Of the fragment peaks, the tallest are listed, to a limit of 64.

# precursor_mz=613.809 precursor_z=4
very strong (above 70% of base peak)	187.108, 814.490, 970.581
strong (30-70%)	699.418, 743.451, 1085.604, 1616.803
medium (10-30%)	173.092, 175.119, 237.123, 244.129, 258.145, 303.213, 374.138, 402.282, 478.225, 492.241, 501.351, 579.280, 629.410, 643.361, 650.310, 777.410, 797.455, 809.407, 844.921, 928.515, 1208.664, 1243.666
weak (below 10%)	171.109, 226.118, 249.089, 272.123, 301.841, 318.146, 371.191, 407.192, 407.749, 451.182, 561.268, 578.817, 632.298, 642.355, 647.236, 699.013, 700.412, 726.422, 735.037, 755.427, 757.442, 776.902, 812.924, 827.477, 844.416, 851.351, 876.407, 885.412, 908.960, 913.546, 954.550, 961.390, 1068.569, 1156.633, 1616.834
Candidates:
1. SVATYDKAPEM(ox)SADGVANQVVKR, probability 99%
PTMs: oxidation on M11
Elemental formula: C103H170N30O37S
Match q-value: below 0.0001
From protein: 2,3-bisphosphoglycerate-independent phosphoglycerate mutase (SMACR_03693, A0A8S9A4J1)
Protein positions: 368-390
Organism: Sordaria macrospora
Precursor neutral mass: 2451.207 Da
Residues whose order the peaks leave open: S1-V2, T4-K7, P9-M11, G15-V16
Fragment assignments:
int(AT)	173.092
y1	175.119
b2	187.108
int(DK)	244.129
b3	258.145
int(DGV)	272.123
y2	303.213
int(PEM(ox))	374.138
y3	402.282
int(YDK)	407.192
y7^2+	407.749
int(ATYD)	451.182
int(YDKA)	478.225
y4	501.351
y5	629.410
int(PEM(ox)SAD)	647.236
y6-NH3	726.422
y6	743.451
y7-NH3	797.455
y7	814.490
y16^2+	844.416
y9	970.581
y10-NH3	1068.569
y10	1085.604
y11	1156.633
y12	1243.666
y15	1616.803

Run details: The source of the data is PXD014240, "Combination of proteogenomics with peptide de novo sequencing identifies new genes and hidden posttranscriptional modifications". Sample source (organism): Sordaria macrospora. Sample details: strain: R19027 (wild type); genotype: wild type; genome: PRJNA391581; material: mycelium; time: 7 days; medium: BMM liquid medium; method: trypsin digestion, pH 8. The proteins had been digested by trypsin.